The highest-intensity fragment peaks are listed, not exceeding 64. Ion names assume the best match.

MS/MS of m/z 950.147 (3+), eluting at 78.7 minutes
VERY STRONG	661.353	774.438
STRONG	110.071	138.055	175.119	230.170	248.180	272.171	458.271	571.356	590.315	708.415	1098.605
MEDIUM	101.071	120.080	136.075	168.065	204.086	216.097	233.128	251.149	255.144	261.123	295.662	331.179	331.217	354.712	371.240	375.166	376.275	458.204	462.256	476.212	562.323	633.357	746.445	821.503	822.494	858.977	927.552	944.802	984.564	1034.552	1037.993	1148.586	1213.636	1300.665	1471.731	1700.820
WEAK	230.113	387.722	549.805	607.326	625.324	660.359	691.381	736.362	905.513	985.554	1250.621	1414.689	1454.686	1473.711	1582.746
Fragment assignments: 175.119: y1; 272.171: y2; 371.240: y3; 458.271: y4; 571.356: y5; 708.415: y6; 354.712: y6++; 821.503: y7; 984.564: y8; 1098.605: y9; 549.805: y9++; 1213.636: y10; 607.326: y10++; 1300.665: y11; 1471.731: y13; 736.362: y13++; 1700.820: y15; 1037.993: y18++; 331.217: b1; 462.256: b2; 590.315: b3; 661.353: b4; 774.438: b5; 1034.552: b7; 1148.586: b8; 255.144: y2-NH3; 691.381: y6-NH3; 1454.686: y13-NH3; 1582.746: y14-NH3; 562.323: a3; 633.357: a4; 746.445: a5; 216.097: internal NT; 230.113: internal TQ; 233.128: internal PY-CO; 251.149: internal LH; 261.123: internal PY; 375.166: internal PYN; 476.212: internal PYNT; 101.071: immonium Q; 110.071: immonium H; 136.075: immonium Y; 230.170: whole tag
Leading candidate: (+229.16)-TMQALPYNTQGNSN(+0.98)NYLHLSVPR - 99%
Modifications: a TMT 6/10/11-plex tag on the N-terminus and deamidation on N14
Elemental formula: C121[13C]4H195N34[15N]O39S
Calculated mass: 2847.4177 Da
Bond coverage: 19 of 22
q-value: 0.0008
From protein: Complement C3 (C3, Q2UVX4)
Residues: 438-460
Precursor neutral mass: 2847.419 Da
Residues whose order the peaks leave open: P6-Y7, T9-Q10, G11-N12

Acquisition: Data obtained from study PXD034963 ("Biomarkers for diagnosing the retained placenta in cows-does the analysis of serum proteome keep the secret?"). The sample was sourced from Bos taurus. Protease for the digest: trypsin. MS instrument: Q Exactive.